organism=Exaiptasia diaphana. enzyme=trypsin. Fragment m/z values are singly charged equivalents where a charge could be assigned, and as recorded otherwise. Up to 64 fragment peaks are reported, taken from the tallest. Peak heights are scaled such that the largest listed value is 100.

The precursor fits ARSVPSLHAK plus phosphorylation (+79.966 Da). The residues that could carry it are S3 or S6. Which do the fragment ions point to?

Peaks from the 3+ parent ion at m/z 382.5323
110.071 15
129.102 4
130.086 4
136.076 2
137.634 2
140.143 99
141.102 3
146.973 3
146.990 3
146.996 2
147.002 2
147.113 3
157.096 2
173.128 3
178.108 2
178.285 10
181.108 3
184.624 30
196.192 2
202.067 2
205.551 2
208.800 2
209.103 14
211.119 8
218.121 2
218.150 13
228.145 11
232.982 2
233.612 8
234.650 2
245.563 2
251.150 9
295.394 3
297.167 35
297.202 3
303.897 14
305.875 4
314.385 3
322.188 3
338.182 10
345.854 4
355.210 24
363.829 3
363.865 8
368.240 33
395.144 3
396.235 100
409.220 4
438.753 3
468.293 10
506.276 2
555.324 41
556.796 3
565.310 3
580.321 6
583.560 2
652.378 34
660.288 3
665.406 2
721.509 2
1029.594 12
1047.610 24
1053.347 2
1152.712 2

ARS[Phospho]VPSLHAK, modified at S3. Compatible with b3 at 395.144, y5 at 555.324 and y6 at 652.378: S3. Not compatible: S6.

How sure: 99%
Assignments:
147.113	y1
218.150	y2
355.210	y3
178.108	y3^2+
468.293	y4
234.650	y4^2+
555.324	y5
652.378	y6
228.145	b2
395.144	b3
129.102	y1-H2O
130.086	y1-NH3
338.182	y3-NH3
211.119	b2-NH3
297.167	b3-H3PO4
396.235	b4-H3PO4
580.321	b6-H3PO4
660.288	b6-H2O
181.108	internal HA-CO
209.103	internal HA
251.150	internal LH
322.188	internal LHA
409.220	internal SLHA
506.276	internal PSLHA
110.071	imm(H)